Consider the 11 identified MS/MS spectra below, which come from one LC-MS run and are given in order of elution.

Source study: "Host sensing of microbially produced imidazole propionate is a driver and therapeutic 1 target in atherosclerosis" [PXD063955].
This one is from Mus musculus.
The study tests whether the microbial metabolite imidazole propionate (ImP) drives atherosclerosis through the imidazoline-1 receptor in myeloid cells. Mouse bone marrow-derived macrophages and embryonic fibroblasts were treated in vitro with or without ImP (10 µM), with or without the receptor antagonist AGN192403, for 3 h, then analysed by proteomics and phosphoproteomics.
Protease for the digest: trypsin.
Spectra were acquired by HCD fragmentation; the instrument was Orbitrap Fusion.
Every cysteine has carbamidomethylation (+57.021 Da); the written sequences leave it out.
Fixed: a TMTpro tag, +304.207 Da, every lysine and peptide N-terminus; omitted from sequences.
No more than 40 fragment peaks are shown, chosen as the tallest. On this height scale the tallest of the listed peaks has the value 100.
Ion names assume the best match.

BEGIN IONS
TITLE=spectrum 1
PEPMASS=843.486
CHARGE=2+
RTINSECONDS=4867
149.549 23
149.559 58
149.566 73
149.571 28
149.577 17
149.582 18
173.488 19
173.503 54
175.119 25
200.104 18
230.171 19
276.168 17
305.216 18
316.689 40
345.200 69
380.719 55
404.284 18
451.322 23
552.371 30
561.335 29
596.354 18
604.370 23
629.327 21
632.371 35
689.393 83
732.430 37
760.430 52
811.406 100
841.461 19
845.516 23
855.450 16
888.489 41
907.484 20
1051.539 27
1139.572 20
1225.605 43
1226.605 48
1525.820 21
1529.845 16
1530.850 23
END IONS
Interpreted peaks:
* 451.322 = y1
* 552.371 = y2
* 841.461 = y5
* 404.284 = b1
* 604.370 = b3
* 732.430 = b4
* 845.516 = b5
* 305.216 = cleaved tag
Sequence: VEAQLSSDTK [probable, 90%]
Mods: only the fixed ones; Elemental formula: C60[13C]14H126N14[15N]4O25; Theoretical neutral mass: 1684.9493 Da
Probably mixed in: AAGGAGAQVGGSISSGSSASSVTVTR, 3+, precursor 842.77. Ions: y1 175.119, y2 276.168, b4 561.335, b5 632.371, b6 689.393, b7 760.430, b8 888.489, y9 907.484, y11 1051.539, y13 1225.605

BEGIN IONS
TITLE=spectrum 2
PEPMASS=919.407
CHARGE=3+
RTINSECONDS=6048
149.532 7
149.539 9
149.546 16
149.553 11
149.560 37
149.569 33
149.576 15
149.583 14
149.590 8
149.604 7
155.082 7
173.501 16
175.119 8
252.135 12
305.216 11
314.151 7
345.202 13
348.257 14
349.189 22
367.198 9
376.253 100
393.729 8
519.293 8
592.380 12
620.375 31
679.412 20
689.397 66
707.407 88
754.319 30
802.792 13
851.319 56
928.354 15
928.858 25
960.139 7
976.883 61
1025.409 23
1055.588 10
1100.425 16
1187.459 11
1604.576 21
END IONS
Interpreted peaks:
* 175.119 = y1
* 754.319 = y7
* 1100.425 = y11
* 1187.459 = y12
* 1604.576 = y15
* 802.792 = y15^2
* 851.319 = y16^2
* 928.354 = y18^2
* 976.883 = y19^2
* 1025.409 = y20^2
* 376.253 = b1
* 620.375 = b3
* 707.407 = b4
* 1055.588 = b8
* 689.397 = b4-18
* 348.257 = a1
* 592.380 = a3
* 679.412 = a4
* 155.082 = PG internal
* 252.135 = PPG internal
* 349.189 = PPPG internal
* 305.216 = cleaved tag
* 928.858 = y18^2 M+1
Sequence: APFSPPPGPPCCSGSSDSTSGCSR [probable, 90%]
Mods: only the fixed ones; Elemental formula: C106[13C]7H175N31[15N]2O41S3; Theoretical neutral mass: 2755.1961 Da

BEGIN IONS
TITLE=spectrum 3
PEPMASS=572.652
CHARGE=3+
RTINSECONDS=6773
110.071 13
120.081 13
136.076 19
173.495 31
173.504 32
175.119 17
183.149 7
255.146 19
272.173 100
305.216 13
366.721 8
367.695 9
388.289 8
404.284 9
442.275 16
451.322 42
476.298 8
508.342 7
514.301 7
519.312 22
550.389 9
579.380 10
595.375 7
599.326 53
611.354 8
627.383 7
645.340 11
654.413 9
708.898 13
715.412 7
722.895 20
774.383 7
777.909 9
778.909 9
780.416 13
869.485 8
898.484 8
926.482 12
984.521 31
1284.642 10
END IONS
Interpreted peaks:
* 175.119 = y1
* 272.173 = y2
* 514.301 = y4
* 627.383 = y5
* 869.485 = y7
* 442.275 = b1
* 367.695 = b3^2
* 722.895 = b9^2
* 255.146 = y2-17
* 110.071 = imm. H
* 136.076 = imm. Y
* 305.216 = cleaved tag
Sequence: HYELNQLLEPR [secure, 99%]
Mods: only the fixed ones; Elemental formula: C71[13C]7H123N19[15N]2O22; Theoretical neutral mass: 1714.9327 Da

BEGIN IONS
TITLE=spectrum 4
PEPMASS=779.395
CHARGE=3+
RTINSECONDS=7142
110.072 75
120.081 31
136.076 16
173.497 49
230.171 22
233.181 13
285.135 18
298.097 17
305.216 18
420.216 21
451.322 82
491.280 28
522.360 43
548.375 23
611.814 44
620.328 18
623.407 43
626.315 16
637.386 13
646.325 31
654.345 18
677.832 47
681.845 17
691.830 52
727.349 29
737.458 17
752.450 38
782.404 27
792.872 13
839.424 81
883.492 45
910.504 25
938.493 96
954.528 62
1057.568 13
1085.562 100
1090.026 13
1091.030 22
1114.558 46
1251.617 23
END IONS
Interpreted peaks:
* 451.322 = y1
* 522.360 = y2
* 623.407 = y3
* 752.450 = y4
* 883.492 = y5
* 954.528 = y6
* 1114.558 = y7
* 1251.617 = y8
* 626.315 = y8^2
* 491.280 = b2
* 654.345 = b3
* 782.404 = b4
* 839.424 = b5
* 938.493 = b6
* 1085.562 = b7
* 611.814 = b8^2
* 691.830 = b9^2
* 727.349 = b10^2
* 792.872 = b11^2
* 910.504 = a6
* 1057.568 = a7
* 285.135 = FH internal
* 298.097 = HC internal
* 110.072 = imm. H
* 120.081 = imm. F
* 136.076 = imm. Y
* 305.216 = cleaved tag
Sequence: GEYQGVFHCAMETAK [secure, 99%]
Mods: only the fixed ones; Elemental formula: C90[13C]14H160N22[15N]4O30S2; Theoretical neutral mass: 2335.1586 Da

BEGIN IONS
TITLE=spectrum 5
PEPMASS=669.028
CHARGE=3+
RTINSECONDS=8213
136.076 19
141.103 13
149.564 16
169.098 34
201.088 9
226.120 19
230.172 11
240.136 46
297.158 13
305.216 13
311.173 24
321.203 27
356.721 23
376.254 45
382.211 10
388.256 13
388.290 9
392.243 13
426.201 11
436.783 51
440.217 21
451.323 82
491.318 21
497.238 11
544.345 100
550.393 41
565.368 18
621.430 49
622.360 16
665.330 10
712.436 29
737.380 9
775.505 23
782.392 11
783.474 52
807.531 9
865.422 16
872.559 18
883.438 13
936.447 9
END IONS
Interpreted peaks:
* 451.323 = y1
* 565.368 = y2
* 775.505 = y4
* 388.256 = y4^2
* 872.559 = y5
* 436.783 = y5^2
* 491.318 = b2
* 622.360 = b3
* 782.392 = b4
* 883.438 = b5
* 865.422 = b5-18
* 136.076 = imm. Y
* 305.216 = cleaved tag
Sequence: SVMCTYSPPLNK [secure, 99%]
Mods: only the fixed ones; Elemental formula: C76[13C]14H147N17[15N]4O25S2; Theoretical neutral mass: 2004.0670 Da

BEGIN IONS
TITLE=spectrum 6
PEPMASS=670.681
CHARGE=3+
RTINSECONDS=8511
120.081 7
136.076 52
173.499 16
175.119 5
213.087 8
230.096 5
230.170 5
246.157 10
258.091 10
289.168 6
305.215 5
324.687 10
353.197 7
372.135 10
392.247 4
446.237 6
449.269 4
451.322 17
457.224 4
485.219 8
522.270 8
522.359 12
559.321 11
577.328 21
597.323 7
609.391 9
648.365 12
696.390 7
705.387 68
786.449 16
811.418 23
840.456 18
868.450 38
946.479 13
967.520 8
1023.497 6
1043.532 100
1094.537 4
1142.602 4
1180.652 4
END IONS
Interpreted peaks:
* 175.119 = y1
* 246.157 = y2
* 446.237 = y4
* 559.321 = y5
* 786.449 = y7
* 946.479 = y8
* 1043.532 = y9
* 522.270 = y9^2
* 1142.602 = y10
* 392.247 = b1
* 449.269 = b2
* 577.328 = b3
* 648.365 = b4
* 705.387 = b5
* 868.450 = b6
* 967.520 = b7
* 840.456 = a6
* 230.096 = PC-28 internal
* 258.091 = PC internal
* 372.135 = PCN internal
* 485.219 = PCNI internal
* 136.076 = imm. Y
* 305.215 = cleaved tag
Sequence: SGQAGYVPCNILAEAR [probable, 90%]
Mods: only the fixed ones; Elemental formula: C80[13C]7H141N23[15N]2O27S; Theoretical neutral mass: 2009.0325 Da

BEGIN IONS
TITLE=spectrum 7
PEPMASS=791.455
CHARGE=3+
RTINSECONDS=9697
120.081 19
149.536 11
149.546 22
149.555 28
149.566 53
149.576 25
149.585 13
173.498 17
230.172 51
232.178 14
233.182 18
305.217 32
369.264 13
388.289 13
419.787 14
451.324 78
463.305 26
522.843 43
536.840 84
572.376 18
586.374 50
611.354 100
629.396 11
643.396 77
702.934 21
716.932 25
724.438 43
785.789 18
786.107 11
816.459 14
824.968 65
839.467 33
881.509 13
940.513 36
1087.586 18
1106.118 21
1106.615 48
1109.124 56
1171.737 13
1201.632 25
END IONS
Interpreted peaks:
* 451.324 = y1
* 611.354 = y2
* 724.438 = y3
* 839.467 = y4
* 940.513 = y5
* 1087.586 = y6
* 1201.632 = y7
* 369.264 = b1^2
* 419.787 = b2^2
* 463.305 = b3^2
* 536.840 = b4^2
* 1171.737 = b5
* 586.374 = b5^2
* 643.396 = b6^2
* 716.932 = b7^2
* 824.968 = b9^2
* 881.509 = b10^2
* 816.459 = b9-17^2
* 785.789 = prec-17^3
* 120.081 = imm. F
* 305.217 = cleaved tag
Sequence: KTSFVNFTDICK [secure, 99%]
Mods: only the fixed ones; Elemental formula: C89[13C]21H177N19[15N]6O29S; Theoretical neutral mass: 2371.3391 Da

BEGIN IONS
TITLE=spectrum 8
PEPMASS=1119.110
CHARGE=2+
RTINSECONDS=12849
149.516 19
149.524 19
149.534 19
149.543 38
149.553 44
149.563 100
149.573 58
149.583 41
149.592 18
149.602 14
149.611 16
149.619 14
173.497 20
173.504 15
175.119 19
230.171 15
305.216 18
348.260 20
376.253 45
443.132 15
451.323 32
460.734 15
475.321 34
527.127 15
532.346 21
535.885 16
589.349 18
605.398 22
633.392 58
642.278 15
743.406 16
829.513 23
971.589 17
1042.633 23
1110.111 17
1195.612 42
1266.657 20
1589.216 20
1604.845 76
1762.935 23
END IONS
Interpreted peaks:
* 175.119 = y1
* 589.349 = y5
* 1195.612 = y11
* 1266.657 = y12
* 1604.845 = y16
* 1762.935 = y18
* 376.253 = b1
* 475.321 = b2
* 532.346 = b3
* 633.392 = b4
* 829.513 = b6
* 971.589 = b8
* 1042.633 = b9
* 348.260 = a1
* 605.398 = a4
* 1110.111 = prec-18^2
* 305.216 = cleaved tag
Sequence: AVGTPVAAAPSSSFTPGFLR [probable, 90%]
Mods: only the fixed ones; Elemental formula: C96[13C]7H162N24[15N]2O29; Theoretical neutral mass: 2236.2177 Da

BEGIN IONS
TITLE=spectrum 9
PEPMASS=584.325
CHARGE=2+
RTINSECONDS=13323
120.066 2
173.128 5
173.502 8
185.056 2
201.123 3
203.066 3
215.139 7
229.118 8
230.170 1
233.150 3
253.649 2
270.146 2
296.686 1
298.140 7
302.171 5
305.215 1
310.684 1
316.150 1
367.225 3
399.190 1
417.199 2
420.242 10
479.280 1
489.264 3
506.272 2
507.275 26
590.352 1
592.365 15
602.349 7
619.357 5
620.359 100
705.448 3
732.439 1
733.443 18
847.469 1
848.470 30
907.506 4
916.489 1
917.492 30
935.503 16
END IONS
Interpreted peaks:
* 120.066 = y1
* 233.150 = y2
* 420.242 = b1
* 507.275 = b2
* 620.359 = b3
* 733.443 = b4
* 848.470 = b5
* 935.503 = b6
* 215.139 = y2-18
* 302.171 = y3-18
* 417.199 = y4-18
* 489.264 = b2-18
* 602.349 = b3-18
* 917.492 = b6-18
* 479.280 = a2
* 592.365 = a3
* 705.448 = a4
* 907.506 = a6
* 173.128 = SL-28 internal
* 185.056 = DS-18 internal
* 201.123 = SL internal
* 203.066 = DS internal
* 229.118 = ID internal
* 298.140 = IDS-18 internal
* 316.150 = IDS internal
* 305.215 = cleaved tag
Sequence: DSLIDSLT [secure, 99%]
Mods: only the fixed ones; Elemental formula: C44[13C]7H87N9[15N]2O19; Theoretical neutral mass: 1166.6355 Da

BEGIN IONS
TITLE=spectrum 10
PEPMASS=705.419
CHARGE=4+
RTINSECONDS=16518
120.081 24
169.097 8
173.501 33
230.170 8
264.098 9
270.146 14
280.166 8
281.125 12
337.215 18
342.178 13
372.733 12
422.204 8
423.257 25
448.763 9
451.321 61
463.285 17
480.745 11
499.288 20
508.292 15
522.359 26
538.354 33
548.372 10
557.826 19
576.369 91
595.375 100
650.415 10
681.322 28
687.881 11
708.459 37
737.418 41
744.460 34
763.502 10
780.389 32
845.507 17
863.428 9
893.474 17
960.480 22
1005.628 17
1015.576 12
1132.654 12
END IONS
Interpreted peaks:
* 451.321 = y1
* 538.354 = y2
* 595.375 = y3
* 708.459 = y4
* 1005.628 = y7
* 463.285 = b2
* 576.369 = b3
* 744.460 = b5
* 845.507 = b6
* 1132.654 = b9
* 1015.576 = b8-18
* 548.372 = a3
* 169.097 = PA internal
* 270.146 = PAT internal
* 342.178 = VQN internal
Sequence: ASIPATSTVQNVLINPSLIGSK [probable, 90%]
Mods: only the fixed ones; Elemental formula: C113[13C]14H218N28[15N]4O38; Theoretical neutral mass: 2817.6461 Da

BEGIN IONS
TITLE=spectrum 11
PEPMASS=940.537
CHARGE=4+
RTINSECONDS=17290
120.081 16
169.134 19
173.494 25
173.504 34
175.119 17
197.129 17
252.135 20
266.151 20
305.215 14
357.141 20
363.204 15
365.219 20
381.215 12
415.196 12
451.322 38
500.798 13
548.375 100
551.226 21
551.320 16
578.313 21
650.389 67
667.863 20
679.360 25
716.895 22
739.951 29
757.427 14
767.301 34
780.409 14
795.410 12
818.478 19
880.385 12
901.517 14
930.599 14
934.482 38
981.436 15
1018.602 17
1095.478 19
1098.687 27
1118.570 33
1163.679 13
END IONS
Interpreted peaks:
* 451.322 = y1
* 548.375 = y2
* 930.599 = y6
* 1098.687 = y8
* 739.951 = y12^2
* 578.313 = b3
* 679.360 = b4
* 934.482 = b7
* 1118.570 = b9
* 266.151 = PAP internal
* 365.219 = PAPV internal
* 381.215 = PPSV internal
* 551.320 = PAPVSV internal
* 305.215 = cleaved tag
Sequence: SADTPSAPSPPPTPAPVPVPLPPSVPAPVSVPK [probable, 90%]
Mods: only the fixed ones; Elemental formula: C162[13C]14H282N36[15N]4O49; Theoretical neutral mass: 3758.1155 Da